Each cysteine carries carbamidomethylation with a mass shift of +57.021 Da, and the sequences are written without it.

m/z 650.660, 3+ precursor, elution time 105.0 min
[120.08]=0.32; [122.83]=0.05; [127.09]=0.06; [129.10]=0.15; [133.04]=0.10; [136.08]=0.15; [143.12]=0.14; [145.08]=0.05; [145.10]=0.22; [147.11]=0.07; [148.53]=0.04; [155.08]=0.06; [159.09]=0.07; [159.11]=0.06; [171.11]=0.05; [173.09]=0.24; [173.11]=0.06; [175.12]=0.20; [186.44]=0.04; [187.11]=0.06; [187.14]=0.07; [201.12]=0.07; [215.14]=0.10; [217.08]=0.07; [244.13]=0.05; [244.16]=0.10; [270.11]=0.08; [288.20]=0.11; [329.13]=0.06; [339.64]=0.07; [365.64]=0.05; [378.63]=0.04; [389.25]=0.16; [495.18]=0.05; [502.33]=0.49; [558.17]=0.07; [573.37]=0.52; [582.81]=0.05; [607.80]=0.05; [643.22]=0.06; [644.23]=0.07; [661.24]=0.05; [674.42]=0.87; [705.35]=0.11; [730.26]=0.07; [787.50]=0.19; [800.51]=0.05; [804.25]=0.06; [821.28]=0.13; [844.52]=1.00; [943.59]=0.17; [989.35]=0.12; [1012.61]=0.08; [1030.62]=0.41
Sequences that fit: {"ATDSDGNCVSVGITALTLR": "very high"}
PTMs: only the fixed ones; Chemical formula: C79H136N24O31S; Share of listed intensity explained: 74%; Source protein: Fibrocystin-L (PKHD1L1, Q86WI1); Protein positions: 4106-4124; Protein's organism: Homo sapiens
Ions assigned: 844.52 y8, 674.42 y6, 573.37 y5, 502.33 y4, 1030.62 y10, 173.09 b2, 145.10 a2, 175.12 y1, 787.50 y7, 943.59 y9, 389.25 y3, 143.12 internal GI-CO, 821.28 b8, 989.35 b10-H2O, 288.20 y2, 215.14 internal IT, 133.04 imm. C(cam), 270.11 b3-H2O, 1012.61 y10-H2O, 217.08 internal TD, 187.14 internal IT-CO, 155.08 b2-H2O, 804.25 b8-NH3, 159.11 internal VS-CO, 187.11 internal VS, 661.24 b7, 171.11 internal GI, 244.13 internal SVG

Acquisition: Sample species: Homo sapiens. Experimental condition: material: L-PRF conditioned medium; extract: conditioned medium, 3 kDa ultrafiltration. enzyme=trypsin. Acquired on LTQ Orbitrap Elite with HCD.